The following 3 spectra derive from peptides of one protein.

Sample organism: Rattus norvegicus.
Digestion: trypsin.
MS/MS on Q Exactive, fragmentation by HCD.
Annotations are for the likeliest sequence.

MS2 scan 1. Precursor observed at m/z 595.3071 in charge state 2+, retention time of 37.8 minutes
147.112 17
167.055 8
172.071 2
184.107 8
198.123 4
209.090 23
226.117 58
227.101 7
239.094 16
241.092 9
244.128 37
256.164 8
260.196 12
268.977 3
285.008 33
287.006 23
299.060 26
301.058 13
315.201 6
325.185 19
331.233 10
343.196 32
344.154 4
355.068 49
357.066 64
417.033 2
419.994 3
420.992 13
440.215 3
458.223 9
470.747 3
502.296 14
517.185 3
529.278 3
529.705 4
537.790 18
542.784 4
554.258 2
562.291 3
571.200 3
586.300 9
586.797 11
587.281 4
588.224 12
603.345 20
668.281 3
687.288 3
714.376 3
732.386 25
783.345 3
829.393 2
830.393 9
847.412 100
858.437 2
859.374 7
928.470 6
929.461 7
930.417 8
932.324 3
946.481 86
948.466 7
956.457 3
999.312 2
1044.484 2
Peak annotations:
ion	m/z
y1	147.11
y2	260.20
y3	331.23
y5	502.30
y6	603.35
y7	732.39
y8	847.41
y9	946.48
y10^2	537.79
b2	244.13
b3	343.20
b4	458.22
b8	859.37
b9	930.42
y7-H2O	714.38
y8-NH3	830.39
y9-H2O	928.47
y9-NH3	929.46
y10-NH3^2	529.28
b2-H2O	226.12
b2-NH3	227.10
b3-H2O	325.19
b4-H2O	440.22
a3	315.20
precursor-H2O^2	586.30
precursor-NH3^2	586.80
internal GN	172.07
internal TGNA	344.15
Candidates:
  DKVDETGNALK (very strong, 99%)

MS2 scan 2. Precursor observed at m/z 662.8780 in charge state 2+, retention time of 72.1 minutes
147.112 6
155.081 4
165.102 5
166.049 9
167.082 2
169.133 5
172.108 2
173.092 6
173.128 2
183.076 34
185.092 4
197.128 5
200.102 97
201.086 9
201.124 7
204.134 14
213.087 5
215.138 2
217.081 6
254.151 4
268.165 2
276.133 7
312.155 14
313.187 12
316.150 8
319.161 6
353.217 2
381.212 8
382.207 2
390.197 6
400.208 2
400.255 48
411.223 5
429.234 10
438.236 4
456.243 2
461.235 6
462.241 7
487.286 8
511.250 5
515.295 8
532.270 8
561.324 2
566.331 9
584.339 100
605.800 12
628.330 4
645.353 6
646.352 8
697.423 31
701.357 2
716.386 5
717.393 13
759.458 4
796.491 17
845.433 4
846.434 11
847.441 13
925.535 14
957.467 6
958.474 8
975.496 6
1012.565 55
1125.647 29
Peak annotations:
ion	m/z
y1	147.11
y2	204.13
y4	400.26
y5	487.29
y6	584.34
y7	697.42
y8	796.49
y9	925.54
y10	1012.57
y11	1125.65
b2	200.10
b3	313.19
b6	628.33
y6-H2O	566.33
b2-NH3	183.08
b4-H2O	382.21
b5-H2O	511.25
a2	172.11
internal PS-H2O	167.08
internal PV-CO	169.13
internal IS-CO	173.13
internal PS	185.09
internal PV	197.13
internal IS	201.12
internal SE	217.08
internal PVG	254.15
internal SEV	316.15
internal PSPV	381.21
internal ISEV	429.23
internal PSPVG	438.24
Candidates:
  AQISEVLPSPVGK (very strong, 99%)

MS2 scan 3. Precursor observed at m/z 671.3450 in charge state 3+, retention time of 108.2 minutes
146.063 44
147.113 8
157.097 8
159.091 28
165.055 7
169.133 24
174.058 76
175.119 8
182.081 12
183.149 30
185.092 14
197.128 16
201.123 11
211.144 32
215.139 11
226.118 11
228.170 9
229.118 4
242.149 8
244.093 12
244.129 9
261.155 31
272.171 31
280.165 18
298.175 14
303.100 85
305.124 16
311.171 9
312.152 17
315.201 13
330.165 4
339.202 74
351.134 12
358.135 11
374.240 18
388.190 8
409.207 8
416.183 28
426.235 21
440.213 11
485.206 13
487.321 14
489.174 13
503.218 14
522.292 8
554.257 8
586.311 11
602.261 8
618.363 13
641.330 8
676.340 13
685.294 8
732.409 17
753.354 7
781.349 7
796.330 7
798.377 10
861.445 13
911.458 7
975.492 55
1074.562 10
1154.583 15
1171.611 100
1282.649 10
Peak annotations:
ion	m/z
y1	147.11
y2	261.16
y3	374.24
y4	487.32
y5	618.36
y6	732.41
y7	861.45
y8	975.49
y9	1074.56
y10	1171.61
y10^2	586.31
b1	174.06
b2	303.10
b3	416.18
b4	503.22
y2-NH3	244.13
y10-NH3	1154.58
y11-NH3	1282.65
y11-H2O^2	641.33
b4-H2O	485.21
a1	146.06
a3	388.19
internal SP-CO	157.10
internal PV-CO	169.13
internal PL-CO	183.15
internal SP	185.09
internal PV	197.13
internal LS	201.12
internal PL	211.14
internal QP	226.12
internal LQ	242.15
internal NE	244.09
internal LSP-H2O	280.17
internal LSP	298.18
internal PVN	311.17
internal ELS	330.17
internal PLQ	339.20
internal NEN	358.14
internal SPLQ	426.24
internal PVNE	440.21
internal NENM	489.17
internal PVNEN	554.26
internal PVNENM	685.29
Candidates:
  [Acetyl]-MELSPLQPVNENMLLNK (very strong, 99%)

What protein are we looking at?
DNA topoisomerase 2-alpha (Top2a, P41516).